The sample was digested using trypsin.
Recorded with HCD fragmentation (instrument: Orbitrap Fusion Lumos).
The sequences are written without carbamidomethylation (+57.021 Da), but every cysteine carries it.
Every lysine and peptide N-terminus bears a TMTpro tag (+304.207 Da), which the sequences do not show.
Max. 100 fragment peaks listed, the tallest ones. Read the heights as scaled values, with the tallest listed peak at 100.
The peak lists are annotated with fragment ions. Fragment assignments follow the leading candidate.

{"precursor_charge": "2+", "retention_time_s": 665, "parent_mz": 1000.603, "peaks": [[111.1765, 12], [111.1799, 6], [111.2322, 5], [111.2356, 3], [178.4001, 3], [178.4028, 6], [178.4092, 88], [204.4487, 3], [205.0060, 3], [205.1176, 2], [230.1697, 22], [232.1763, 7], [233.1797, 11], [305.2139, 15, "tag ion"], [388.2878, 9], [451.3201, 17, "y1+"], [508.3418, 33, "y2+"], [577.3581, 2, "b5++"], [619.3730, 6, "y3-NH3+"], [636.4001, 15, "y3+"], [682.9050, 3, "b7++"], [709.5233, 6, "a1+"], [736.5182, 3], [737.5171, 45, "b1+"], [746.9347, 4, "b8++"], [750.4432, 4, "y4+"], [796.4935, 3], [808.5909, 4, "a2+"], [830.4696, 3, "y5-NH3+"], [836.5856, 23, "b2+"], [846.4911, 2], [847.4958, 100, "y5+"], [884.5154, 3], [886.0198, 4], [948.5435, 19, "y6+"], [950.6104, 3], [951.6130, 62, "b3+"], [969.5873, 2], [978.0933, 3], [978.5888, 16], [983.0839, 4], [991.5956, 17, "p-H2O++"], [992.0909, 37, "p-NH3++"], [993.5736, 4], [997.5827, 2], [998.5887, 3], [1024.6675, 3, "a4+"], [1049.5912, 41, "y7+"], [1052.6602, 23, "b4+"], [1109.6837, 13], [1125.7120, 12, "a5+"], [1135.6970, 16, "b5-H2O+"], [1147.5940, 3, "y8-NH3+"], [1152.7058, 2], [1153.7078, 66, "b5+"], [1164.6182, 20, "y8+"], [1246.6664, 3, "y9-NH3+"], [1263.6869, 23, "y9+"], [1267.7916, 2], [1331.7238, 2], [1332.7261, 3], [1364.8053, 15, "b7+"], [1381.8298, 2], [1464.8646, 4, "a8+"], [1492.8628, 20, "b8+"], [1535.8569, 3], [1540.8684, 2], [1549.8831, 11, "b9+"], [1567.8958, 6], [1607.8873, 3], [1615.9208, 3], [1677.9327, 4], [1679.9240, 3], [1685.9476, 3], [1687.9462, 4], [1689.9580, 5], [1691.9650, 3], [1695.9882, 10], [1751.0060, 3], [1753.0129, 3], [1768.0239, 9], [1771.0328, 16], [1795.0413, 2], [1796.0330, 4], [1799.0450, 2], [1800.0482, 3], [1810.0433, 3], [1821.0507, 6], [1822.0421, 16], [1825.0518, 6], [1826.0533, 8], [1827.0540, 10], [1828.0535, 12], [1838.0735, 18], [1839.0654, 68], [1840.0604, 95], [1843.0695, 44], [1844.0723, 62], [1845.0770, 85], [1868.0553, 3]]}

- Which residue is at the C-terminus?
  Lysine [K].

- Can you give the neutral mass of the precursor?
  Neutral mass: 1999.191 Da; formula: (m/z − 1.00728) × 2.

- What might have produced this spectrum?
  KVDTTPNQGK
How sure: very strong, 99%
Other possibilities: none in contention